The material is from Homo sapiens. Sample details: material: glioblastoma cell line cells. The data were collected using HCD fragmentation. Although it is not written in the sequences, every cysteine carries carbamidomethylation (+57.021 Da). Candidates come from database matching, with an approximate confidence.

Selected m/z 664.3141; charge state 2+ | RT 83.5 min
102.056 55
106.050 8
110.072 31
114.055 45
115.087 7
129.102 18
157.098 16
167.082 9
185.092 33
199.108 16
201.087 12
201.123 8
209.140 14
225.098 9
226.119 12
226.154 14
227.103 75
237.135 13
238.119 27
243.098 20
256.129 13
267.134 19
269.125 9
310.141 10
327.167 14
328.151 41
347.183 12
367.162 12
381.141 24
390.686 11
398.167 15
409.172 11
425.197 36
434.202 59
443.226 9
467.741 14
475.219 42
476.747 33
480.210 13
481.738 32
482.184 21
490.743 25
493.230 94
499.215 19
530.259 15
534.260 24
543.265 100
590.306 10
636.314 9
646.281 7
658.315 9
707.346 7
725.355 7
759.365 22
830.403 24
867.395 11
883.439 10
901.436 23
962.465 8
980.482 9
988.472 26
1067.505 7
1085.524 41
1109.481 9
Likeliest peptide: [Acetyl]-AEPSAATQSHSIS
Reliability: confident
Mass error: +6.4 ppm; Bond coverage: 11 of 12; Source protein: Reticulon-3 (RTN3, O95197); Residues: 2-14; Residues the ladder does not order: H10-S11
Labelled peaks: {"102.056": "Imm-E", "106.050": "y1", "110.072": "Imm-H", "114.055": "b1", "201.123": "y2-H2O", "238.119": "internal PSA-H2O", "243.098": "b2", "256.129": "internal PSA", "327.167": "internal PSAA", "409.172": "b4-H2O", "443.226": "y4", "480.210": "b5-H2O", "530.259": "y5", "534.260": "y11-H2O^2+", "543.265": "y11^2+", "658.315": "y6", "759.365": "y7", "830.403": "y8", "901.436": "y9", "988.472": "y10", "1067.505": "y11-H2O", "1085.524": "y11", "1109.481": "b11"}